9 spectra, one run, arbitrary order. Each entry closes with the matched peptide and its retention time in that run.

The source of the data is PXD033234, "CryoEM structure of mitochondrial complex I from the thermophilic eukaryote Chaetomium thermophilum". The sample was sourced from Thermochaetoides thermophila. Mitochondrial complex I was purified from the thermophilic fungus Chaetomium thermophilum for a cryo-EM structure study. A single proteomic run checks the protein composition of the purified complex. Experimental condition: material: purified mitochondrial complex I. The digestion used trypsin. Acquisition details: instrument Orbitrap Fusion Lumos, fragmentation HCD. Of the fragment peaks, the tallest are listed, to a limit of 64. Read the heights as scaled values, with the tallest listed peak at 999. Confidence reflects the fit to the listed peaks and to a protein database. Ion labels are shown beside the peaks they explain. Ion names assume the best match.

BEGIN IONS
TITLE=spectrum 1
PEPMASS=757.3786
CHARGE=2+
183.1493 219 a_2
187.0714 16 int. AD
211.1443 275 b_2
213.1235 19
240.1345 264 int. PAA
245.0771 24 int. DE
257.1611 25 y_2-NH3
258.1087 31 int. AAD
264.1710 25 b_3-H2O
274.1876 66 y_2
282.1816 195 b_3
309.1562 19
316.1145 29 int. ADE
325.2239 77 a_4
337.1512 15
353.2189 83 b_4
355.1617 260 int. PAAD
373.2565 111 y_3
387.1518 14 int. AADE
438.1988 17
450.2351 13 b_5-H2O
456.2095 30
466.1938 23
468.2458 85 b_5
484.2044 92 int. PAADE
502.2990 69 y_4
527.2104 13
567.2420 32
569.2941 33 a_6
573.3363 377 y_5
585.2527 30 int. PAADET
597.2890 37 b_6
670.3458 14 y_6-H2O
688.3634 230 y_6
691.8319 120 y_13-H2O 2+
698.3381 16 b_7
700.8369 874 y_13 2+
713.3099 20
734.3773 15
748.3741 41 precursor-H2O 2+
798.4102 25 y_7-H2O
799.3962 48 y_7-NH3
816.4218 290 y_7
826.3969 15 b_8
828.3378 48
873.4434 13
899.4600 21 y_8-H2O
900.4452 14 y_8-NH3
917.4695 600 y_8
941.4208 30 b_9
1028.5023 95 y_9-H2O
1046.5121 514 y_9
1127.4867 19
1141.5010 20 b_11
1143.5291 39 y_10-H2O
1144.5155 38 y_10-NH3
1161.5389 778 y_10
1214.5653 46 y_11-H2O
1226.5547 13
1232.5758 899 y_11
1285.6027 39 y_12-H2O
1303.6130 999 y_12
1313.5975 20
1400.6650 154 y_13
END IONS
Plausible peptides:
#1 LPAADETQDAEVVR: near certain
Retention time: 30.2 min

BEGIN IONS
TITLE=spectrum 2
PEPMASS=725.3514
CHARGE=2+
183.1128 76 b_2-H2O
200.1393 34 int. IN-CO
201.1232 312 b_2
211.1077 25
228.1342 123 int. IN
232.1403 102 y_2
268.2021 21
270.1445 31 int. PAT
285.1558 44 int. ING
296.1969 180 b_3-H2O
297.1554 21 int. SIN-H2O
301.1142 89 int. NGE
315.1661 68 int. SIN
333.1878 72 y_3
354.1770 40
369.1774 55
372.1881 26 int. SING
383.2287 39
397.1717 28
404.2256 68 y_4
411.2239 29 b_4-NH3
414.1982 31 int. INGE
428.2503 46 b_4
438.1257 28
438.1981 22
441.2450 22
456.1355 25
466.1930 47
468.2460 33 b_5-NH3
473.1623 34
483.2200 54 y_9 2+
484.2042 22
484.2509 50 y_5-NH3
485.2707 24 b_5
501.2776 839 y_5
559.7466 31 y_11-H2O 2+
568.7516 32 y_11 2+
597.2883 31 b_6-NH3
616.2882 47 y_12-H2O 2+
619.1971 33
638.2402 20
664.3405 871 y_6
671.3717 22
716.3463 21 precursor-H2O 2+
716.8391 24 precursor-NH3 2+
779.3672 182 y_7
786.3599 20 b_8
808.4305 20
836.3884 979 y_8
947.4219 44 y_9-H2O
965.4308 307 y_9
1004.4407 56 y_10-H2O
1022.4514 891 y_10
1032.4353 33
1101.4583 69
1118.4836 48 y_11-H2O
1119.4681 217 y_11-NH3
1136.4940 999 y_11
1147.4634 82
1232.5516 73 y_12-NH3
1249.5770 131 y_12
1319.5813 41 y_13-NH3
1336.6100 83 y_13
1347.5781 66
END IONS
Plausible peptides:
#1 LSINGEGDYPATGR: near certain
Retention time: 31.3 min

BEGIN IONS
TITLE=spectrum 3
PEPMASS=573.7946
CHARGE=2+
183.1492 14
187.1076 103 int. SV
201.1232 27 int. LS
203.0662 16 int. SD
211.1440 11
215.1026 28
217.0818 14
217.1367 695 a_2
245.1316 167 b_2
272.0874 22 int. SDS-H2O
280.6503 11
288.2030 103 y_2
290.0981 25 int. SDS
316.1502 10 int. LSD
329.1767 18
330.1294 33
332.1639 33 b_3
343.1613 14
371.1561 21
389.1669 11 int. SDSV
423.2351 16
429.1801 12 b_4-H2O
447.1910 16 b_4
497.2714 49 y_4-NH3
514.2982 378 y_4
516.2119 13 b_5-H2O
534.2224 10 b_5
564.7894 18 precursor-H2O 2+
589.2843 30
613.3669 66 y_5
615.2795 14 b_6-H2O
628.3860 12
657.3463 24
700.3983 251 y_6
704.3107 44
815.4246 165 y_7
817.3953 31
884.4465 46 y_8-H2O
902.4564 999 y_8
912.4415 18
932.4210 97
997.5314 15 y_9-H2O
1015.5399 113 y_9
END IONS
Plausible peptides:
#1 MLSDSVPELR: near certain
Retention time: 36.1 min

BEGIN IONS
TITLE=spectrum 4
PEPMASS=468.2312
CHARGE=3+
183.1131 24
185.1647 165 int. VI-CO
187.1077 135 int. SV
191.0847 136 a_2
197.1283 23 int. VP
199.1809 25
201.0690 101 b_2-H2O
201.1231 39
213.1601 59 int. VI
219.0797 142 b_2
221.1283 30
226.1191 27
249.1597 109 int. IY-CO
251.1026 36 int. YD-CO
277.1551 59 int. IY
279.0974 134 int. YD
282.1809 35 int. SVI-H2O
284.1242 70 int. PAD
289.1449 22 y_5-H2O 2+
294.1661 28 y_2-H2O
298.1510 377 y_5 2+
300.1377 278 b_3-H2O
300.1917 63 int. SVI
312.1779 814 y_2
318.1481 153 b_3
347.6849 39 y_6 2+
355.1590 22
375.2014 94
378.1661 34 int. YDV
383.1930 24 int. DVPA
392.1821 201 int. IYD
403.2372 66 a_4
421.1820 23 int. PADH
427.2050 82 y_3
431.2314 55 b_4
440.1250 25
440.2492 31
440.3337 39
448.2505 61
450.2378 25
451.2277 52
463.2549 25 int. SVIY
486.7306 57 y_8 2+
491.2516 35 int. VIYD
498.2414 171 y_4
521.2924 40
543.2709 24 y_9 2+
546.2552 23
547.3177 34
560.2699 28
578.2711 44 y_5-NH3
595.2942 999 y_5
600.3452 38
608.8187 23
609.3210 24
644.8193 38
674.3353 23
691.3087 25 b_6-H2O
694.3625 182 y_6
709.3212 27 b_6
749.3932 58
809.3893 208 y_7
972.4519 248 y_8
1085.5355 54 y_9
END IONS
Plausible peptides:
#1 MSVIYDVPADHR: near certain
Retention time: 32.8 min

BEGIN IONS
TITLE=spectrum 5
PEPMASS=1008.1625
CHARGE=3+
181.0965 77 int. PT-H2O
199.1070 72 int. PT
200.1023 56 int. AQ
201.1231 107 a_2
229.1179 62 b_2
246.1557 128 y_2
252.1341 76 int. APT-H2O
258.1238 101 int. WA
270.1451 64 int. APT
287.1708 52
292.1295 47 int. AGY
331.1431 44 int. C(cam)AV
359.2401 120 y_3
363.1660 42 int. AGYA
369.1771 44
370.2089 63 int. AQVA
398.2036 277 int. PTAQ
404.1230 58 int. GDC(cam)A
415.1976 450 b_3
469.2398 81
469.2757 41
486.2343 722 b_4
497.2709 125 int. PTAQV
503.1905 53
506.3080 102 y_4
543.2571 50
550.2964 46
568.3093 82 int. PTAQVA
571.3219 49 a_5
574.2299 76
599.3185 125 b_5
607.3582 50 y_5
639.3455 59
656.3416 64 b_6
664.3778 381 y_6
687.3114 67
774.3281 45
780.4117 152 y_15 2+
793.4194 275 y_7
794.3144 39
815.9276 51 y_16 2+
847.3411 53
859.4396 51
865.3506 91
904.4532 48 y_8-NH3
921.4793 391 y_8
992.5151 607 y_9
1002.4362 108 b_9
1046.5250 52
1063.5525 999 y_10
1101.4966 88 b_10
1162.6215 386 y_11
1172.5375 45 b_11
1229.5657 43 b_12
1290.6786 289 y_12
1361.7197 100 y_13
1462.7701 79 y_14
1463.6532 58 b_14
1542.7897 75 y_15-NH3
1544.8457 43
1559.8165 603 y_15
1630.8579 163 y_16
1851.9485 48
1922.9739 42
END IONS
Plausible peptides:
#1 DIWAIGDC(cam)AVAGYAPTAQVAAQEGTFLAR: near certain
Retention time: 52.0 min

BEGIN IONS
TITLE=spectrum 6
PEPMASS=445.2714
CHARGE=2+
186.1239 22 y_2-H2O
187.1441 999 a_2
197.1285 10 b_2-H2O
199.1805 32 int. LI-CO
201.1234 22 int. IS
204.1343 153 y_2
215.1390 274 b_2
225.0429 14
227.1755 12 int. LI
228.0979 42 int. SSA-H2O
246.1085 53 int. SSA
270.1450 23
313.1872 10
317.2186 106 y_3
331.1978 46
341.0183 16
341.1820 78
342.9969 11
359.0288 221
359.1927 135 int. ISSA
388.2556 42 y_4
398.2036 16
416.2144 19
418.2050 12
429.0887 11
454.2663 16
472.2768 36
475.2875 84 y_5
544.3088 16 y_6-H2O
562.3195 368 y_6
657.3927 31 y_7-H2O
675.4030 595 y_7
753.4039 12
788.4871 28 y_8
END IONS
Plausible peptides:
#1 TLISSAIGK: near certain
Retention time: 33.3 min

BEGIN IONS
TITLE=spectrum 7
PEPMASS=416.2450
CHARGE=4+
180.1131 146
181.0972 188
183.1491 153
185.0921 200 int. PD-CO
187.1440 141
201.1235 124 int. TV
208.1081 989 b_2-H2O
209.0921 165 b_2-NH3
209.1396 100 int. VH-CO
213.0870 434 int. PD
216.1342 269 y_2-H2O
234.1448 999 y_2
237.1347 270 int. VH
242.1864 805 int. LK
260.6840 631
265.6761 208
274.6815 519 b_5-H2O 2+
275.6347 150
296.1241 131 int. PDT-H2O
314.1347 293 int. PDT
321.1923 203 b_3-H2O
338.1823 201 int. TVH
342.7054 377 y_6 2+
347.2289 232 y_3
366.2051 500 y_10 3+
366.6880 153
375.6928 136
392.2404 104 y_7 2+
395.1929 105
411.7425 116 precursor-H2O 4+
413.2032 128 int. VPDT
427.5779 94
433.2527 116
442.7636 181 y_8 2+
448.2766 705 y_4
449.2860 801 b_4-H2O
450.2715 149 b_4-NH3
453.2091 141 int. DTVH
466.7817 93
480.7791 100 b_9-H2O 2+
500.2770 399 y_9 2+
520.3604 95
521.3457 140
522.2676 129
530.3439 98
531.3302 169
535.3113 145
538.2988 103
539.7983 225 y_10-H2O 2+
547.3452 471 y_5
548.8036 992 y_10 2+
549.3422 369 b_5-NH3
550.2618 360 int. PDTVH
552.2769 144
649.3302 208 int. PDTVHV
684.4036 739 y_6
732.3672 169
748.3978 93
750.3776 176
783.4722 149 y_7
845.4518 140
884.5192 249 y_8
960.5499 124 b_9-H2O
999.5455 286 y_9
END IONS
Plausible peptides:
#1 QPLKVPDTVHVTISK: near certain
Retention time: 32.8 min

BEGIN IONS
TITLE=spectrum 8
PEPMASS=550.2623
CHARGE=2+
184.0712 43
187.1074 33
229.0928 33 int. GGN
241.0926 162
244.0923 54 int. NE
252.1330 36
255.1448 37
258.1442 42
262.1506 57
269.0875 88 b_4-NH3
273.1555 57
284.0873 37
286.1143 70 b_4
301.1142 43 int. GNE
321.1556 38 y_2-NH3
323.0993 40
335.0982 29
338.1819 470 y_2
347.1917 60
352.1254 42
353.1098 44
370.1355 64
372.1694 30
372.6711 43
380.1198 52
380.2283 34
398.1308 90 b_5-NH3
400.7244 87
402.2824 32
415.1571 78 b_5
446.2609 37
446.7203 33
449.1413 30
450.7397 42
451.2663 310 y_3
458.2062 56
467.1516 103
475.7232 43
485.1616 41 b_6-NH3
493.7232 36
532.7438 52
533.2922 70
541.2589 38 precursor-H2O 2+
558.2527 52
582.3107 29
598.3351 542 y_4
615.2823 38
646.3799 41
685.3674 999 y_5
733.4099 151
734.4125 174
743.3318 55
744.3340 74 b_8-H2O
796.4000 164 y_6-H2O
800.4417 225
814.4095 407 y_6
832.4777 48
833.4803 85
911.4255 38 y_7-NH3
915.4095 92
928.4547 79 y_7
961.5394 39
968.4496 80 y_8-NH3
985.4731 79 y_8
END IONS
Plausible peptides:
#1 GGGNESFIYR: near certain
Likely also present: DGKDAAQGAVSLSVAEK/3 at m/z 549.28, with 347.1917 -> y_3 | 446.2609 -> y_4 | 533.2922 -> y_5 | 558.2527 -> b_6 | 646.3799 -> y_6 | 733.4099 -> y_7 | 743.3318 -> b_8 | 832.4777 -> y_8
Retention time: 30.3 min

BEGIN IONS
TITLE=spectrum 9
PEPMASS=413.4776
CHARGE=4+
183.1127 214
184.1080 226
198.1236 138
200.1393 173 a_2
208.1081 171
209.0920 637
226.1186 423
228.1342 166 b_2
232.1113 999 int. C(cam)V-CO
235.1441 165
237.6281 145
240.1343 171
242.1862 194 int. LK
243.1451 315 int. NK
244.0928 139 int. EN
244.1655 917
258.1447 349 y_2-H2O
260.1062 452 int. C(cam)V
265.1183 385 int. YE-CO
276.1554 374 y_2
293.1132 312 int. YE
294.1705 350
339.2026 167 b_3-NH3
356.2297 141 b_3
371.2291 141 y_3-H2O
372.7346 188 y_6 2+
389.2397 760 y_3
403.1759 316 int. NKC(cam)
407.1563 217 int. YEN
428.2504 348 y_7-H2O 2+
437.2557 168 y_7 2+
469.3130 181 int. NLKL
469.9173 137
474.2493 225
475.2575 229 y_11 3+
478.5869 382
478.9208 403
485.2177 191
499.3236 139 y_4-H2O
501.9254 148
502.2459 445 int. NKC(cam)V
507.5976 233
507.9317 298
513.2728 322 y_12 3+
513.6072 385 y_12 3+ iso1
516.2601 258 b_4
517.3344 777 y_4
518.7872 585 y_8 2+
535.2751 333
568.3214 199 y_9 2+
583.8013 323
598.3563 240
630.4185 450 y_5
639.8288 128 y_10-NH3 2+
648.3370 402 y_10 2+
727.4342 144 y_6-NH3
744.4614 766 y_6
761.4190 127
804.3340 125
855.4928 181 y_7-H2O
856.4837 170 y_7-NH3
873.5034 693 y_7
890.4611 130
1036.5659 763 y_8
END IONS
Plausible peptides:
#1 LNKC(cam)VYENLKLEK: near certain
Retention time: 29.4 min